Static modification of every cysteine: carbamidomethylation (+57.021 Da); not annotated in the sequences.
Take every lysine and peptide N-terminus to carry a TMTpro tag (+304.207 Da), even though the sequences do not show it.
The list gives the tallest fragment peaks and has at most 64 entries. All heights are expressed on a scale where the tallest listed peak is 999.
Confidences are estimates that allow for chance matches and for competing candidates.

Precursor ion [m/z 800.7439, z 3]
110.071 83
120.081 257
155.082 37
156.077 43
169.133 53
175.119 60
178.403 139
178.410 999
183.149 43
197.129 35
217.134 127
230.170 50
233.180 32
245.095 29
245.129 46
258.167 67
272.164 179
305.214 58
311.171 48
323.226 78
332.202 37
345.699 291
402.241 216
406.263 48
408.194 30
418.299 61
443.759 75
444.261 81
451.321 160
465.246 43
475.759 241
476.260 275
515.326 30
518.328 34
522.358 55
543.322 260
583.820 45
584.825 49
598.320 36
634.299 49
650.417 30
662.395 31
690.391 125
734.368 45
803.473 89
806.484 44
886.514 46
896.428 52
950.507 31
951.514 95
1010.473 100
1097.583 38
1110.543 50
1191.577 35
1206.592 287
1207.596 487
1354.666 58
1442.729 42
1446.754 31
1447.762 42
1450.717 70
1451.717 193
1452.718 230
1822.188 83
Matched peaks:
y_1 +R: 175.12
y_5: 634.30
y_7 +YV: 896.43
y_8 +N: 1010.47
y_10 +PV: 1206.59
y_12 +PF: 1450.72
b_1 +T: 406.26
b_2 +H: 543.32
b_2^2: 272.16
b_3 +F: 690.39
b_3^2: 345.70
b_4 +L: 803.47
b_4^2: 402.24
b_5 +M[+15.9949]: 950.51
b_5^2: 475.76
b_5-64: 886.51
a_2: 515.33
a_3: 662.40
int PVN: 311.17
int FLM[+15.9949]: 408.19
imm(H): 110.07
imm(F): 120.08
tag ion: 305.21
b_5^2 isotope: 476.26
Best hit: THFLM[+15.9949]PFPVNYVGECIR (very high, 99%)
Formula: C104[13C]7H167N25[15N]2O28S2 | Mass error: +0.3 ppm | Explained intensity: 43% | Cleavages seen: 10 of 16 | Protein's organism: Homo sapiens | Neutral mass: 2399.210 Da | Stretches of unproven order: P6-F7, P8-V9, Y11-V12, G13-I16

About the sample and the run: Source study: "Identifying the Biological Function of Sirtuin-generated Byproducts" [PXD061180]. The sample is from Homo sapiens. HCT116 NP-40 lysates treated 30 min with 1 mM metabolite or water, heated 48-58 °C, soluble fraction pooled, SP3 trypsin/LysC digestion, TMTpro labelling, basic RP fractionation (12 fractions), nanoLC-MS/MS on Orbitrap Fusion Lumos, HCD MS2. Sample conditions: strain: HCT116; material: cell lysate; extract: soluble fraction after 48-58 °C heat gradient; multiplexed treatments: water control, O-acetyl-ADP-ribose, ADP-ribose, nicotinamide, NAD, AMP (1 mM each). Protease for the digest: trypsin. Instrument = Orbitrap Fusion Lumos; fragmentation = HCD.